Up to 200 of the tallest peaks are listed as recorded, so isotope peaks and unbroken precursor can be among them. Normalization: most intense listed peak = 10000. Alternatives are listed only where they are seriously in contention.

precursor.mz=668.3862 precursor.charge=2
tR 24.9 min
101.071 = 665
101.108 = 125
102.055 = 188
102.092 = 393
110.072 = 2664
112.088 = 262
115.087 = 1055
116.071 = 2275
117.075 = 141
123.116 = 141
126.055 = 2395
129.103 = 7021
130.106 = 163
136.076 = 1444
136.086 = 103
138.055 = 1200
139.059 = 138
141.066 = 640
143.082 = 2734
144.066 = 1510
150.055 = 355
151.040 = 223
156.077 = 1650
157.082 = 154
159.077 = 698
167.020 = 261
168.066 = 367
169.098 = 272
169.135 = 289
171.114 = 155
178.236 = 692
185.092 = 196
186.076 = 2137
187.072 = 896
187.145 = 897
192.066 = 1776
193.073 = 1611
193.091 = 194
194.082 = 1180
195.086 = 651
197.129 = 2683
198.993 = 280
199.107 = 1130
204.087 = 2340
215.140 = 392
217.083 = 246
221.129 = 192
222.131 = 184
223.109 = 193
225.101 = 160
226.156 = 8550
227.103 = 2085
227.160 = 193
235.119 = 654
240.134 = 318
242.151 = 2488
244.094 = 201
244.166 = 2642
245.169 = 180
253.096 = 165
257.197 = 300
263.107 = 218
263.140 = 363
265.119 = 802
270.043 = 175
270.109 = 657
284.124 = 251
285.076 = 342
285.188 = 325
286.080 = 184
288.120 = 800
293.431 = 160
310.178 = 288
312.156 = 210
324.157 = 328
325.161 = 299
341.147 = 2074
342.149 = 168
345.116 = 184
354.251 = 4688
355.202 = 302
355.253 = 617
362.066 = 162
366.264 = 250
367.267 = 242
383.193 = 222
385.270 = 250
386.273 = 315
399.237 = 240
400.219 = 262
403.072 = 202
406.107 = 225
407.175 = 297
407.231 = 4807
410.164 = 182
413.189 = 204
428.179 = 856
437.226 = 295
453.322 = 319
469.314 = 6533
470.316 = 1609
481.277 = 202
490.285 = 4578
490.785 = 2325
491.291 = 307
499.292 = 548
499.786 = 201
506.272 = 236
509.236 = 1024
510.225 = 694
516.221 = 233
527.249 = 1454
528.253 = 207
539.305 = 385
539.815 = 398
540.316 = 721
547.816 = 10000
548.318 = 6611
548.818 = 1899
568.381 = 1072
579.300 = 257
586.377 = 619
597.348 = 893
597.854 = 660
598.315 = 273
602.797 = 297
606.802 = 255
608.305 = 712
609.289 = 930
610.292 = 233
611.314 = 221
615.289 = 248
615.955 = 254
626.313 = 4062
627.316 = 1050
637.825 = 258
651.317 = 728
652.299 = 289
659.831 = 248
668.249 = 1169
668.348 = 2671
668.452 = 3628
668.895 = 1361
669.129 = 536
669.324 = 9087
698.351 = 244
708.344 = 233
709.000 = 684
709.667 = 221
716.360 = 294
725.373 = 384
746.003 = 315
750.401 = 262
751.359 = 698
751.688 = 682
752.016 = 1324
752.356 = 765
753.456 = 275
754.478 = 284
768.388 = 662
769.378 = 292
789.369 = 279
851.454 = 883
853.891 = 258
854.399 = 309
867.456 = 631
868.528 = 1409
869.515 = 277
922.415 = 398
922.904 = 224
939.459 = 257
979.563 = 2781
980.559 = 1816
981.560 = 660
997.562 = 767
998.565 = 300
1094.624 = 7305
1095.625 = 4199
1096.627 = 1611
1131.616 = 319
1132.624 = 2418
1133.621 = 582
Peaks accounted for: y1 +P at 116.071, y2 +K at 244.166, y4 +PK at 469.314, y5 +V at 568.381, y7 +SV at 754.478, y8 +N at 868.528, y9 +E at 997.562, y9(2+) at 499.292, y10 +P at 1094.624, y10(2+) at 547.816, y11(2+) +V at 597.348, b2 +AA at 143.082, b3 +V at 242.151, b8 at 768.388, b9 +V at 867.456, y2-H2O at 226.156, y3-H2O at 354.251, y9-H2O at 979.563, y9-H2O(2+) at 490.285, y10-NH3(2+) at 539.305, b7-H2O at 651.317, b7-NH3 at 652.299, b8-NH3 at 751.359, a2 at 115.087, internal PEN at 341.147, internal NSVV at 400.219, internal PENS at 428.179, internal VPKK at 453.322, internal PENSV at 527.249, internal PENSVV at 626.313, immonium K at 101.108, immonium E at 102.055, y1+i at 117.075, y2-H2O+i at 227.160, y2+i at 245.169, internal PEN+i at 342.149, y3-H2O+i at 355.253, y4+i at 470.316, y9-H2O(2+)+i at 490.785, y9-H2O(2+)+2i at 491.291, internal PENSV+i at 528.253, y10(2+)+i at 548.318, y10(2+)+2i at 548.818, y11(2+)+i at 597.854, internal PENSVV+i at 627.316, y9-H2O+i at 980.559, y9-H2O+2i at 981.560, y9+i at 998.565, y10+i at 1095.625, y10+2i at 1096.627
Top candidate: AAVPENSVVPKKP
Confidence: 0.99
Modified residues: none | Monoisotopic mass: 1334.7558 Da | Precursor mass error: +1.5 ppm | Bond coverage: 9 of 12 | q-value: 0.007 | Protein: Uncharacterized protein LOC103515738 isoform X1 (LOC103515738, A0A1S3DC18) | Residues: 91-103 | Species: Diaphorina citri | Observed mass: 1334.758 Da | Order not shown by the fragments: S7-V8, P10-K11

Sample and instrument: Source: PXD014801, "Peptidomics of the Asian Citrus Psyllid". The sample derives from Diaphorina citri. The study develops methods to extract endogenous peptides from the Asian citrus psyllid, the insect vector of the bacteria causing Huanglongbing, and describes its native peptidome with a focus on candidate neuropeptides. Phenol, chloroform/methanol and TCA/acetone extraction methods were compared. Which protease was used? None; the peptides were measured undigested. Measured on Orbitrap Fusion Lumos.